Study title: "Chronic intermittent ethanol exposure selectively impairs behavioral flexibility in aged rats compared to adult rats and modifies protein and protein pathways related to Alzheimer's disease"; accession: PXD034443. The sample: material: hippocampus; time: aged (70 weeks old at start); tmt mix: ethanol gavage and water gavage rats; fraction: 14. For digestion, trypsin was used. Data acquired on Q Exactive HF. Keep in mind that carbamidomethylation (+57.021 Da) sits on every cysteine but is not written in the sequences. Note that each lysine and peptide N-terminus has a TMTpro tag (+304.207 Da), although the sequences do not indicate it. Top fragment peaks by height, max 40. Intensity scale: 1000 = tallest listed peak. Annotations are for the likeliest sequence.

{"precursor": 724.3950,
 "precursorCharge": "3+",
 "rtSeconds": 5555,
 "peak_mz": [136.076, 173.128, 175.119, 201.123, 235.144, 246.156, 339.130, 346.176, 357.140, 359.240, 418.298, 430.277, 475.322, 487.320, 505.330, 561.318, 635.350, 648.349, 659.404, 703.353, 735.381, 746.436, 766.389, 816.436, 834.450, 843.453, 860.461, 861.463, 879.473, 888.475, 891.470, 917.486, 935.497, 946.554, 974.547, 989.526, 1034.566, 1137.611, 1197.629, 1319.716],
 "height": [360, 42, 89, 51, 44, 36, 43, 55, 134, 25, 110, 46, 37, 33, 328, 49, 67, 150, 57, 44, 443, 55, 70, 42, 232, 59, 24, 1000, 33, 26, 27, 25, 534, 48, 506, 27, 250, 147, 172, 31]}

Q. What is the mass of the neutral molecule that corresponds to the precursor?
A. M = (m/z − 1.00728) × 3 = 2170.163 Da.

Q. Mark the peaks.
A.
m/z 136.076: immonium Y
m/z 173.128: int(VT-CO)
m/z 175.119: y(1)
m/z 201.123: int(VT)
m/z 246.156: y(2)
m/z 357.140: int(PGSD)
m/z 359.240: y(3)
m/z 418.298: b(1)
m/z 430.277: y(4)
m/z 487.320: b(2)-H2O
m/z 505.330: b(2)
m/z 561.318: y(5)
m/z 648.349: y(6)
m/z 659.404: b(4)
m/z 735.381: y(7)
m/z 746.436: b(5)
m/z 816.436: y(8)-H2O
m/z 834.450: y(8)
m/z 843.453: b(6)-H2O
m/z 861.463: b(6)
m/z 917.486: y(9)-H2O
m/z 935.497: y(9)
m/z 946.554: a(7)
m/z 974.547: b(7)
m/z 1034.566: y(10)
m/z 1137.611: b(8)
m/z 1197.629: y(11)
m/z 1319.716: b(10)-H2O

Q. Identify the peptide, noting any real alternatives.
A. {"LSPGSDIYVTVSSMALAR": "99%"}
Probable second peptide in the scan: AVCMLSNTTAIAEAWAR, 3+, precursor 723.71. Ions: b(2) 475.322, b(3) 635.350, y(6) 703.353, b(4) 766.389, b(5) 879.473